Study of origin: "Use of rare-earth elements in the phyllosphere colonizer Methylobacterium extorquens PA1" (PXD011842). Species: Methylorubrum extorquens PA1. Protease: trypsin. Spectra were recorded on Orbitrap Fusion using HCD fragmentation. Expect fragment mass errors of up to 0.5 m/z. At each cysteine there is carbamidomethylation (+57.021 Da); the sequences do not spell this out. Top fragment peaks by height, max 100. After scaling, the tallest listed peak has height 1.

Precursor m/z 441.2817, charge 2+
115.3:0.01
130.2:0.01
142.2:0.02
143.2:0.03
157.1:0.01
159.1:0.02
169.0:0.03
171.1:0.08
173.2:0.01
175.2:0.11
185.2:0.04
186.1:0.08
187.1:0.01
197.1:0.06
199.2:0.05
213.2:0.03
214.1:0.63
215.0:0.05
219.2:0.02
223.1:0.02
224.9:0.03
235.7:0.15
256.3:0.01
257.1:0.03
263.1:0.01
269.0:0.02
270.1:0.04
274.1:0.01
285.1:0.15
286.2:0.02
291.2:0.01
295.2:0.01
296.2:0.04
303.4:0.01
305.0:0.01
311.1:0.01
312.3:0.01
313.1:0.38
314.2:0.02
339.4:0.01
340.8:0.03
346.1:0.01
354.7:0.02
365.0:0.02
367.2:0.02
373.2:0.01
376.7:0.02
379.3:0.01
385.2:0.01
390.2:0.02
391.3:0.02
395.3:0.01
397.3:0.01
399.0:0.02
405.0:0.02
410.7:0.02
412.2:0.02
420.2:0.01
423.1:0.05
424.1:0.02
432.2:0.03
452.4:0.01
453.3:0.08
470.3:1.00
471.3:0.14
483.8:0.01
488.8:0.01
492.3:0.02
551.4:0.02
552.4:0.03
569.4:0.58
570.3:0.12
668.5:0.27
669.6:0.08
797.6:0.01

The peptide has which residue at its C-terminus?
Residue: arginine (R).

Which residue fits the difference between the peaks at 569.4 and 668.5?
Observed 99.1, residue mass 99.1, matched to valine (V).

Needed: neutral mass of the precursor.
880.549 Da, where the mass equals 2 times (m/z − 1.00728).

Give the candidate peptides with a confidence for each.
[Carbamyl]-GLVVPVVR [fairly confident]

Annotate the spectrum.
y1 175.2, a2 186.1, b2 214.1, y4^2 235.7, y2-17 257.1, a3 or y5^2 285.1, b3 313.1, y7^2 391.3, precursor-18^2 432.2, y4-17 453.3, y4 470.3, y4+i 471.3, y5-17 552.4, y5 569.4, y5+i 570.3, y6 668.5, y6+i 669.6